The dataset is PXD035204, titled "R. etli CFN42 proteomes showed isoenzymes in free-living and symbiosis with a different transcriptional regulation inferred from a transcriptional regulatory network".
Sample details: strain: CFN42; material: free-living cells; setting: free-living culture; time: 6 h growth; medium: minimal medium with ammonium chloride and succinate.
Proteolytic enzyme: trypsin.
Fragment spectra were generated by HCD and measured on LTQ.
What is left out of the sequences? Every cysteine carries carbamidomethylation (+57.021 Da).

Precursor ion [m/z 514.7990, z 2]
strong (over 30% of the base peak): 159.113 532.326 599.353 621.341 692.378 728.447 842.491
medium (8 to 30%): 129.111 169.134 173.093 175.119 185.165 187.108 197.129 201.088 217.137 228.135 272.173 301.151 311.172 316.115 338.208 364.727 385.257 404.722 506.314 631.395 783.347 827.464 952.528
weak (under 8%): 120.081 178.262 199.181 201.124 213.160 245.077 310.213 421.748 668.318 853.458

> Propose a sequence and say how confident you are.
SVNPVFIPR, almost certain

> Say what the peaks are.
175.119: y1 +R
272.173: y2 +P
385.257: y3 +I
532.326: y4 +F
631.395: y5 +V
728.447: y6 +P
364.727: y6(2+)
842.491: y7 +N
421.748: y7(2+)
187.108: b2 +SV
301.151: b3 +N
159.113: a2
169.134: internal PV-CO
197.129: internal PV
311.172: internal VNP
120.081: imm(F)

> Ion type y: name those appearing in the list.
y1, y2, y3, y4, y5, y6 and y7.

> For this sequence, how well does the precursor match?
We calculate m/z 514.7980, so the error is +1.9 ppm.